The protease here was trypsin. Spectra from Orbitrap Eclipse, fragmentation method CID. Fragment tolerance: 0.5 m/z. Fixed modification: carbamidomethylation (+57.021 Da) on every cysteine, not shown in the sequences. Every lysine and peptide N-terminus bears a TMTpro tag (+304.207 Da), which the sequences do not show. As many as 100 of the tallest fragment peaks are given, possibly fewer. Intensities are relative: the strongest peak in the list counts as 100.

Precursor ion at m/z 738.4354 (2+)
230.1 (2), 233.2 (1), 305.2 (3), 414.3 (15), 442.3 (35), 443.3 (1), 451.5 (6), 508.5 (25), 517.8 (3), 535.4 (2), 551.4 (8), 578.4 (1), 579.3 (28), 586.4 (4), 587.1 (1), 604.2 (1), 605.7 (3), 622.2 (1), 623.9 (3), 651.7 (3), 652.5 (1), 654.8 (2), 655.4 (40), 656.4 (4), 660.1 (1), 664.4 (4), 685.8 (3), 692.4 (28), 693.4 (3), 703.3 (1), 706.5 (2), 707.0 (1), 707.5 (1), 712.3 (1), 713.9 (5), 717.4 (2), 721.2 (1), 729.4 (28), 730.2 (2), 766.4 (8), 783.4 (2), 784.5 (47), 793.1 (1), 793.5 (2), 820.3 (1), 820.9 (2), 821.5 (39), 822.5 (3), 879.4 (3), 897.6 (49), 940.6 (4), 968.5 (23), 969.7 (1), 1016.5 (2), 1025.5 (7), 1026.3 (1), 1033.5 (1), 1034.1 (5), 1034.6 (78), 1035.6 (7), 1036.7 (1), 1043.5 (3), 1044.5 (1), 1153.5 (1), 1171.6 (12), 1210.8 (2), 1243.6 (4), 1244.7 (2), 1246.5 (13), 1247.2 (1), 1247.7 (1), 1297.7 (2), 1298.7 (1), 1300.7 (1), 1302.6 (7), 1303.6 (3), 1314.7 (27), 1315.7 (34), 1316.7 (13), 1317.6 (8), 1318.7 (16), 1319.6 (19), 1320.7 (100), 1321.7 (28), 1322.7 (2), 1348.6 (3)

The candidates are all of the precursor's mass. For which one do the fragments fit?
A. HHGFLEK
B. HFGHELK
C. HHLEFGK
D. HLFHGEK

C, HHLEFGK.

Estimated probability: 99%
Matched peaks:
ion	m/z
a1	414.3
b1	442.3
b1 iso1	443.3
y1	451.5
y2	508.5
y6^2+	517.8
a2	551.4
b2	579.3
y3	655.4
y3 iso1	656.4
a3	664.4
b3	692.4
b3 iso1	693.4
p-H2O^2+	729.4
y4-H2O	766.4
y4	784.5
b4	821.5
b4 iso1	822.5
y5-H2O	879.4
y5	897.6
a5	940.6
b5	968.5
b6	1025.5
y6	1034.6
y6 iso1	1035.6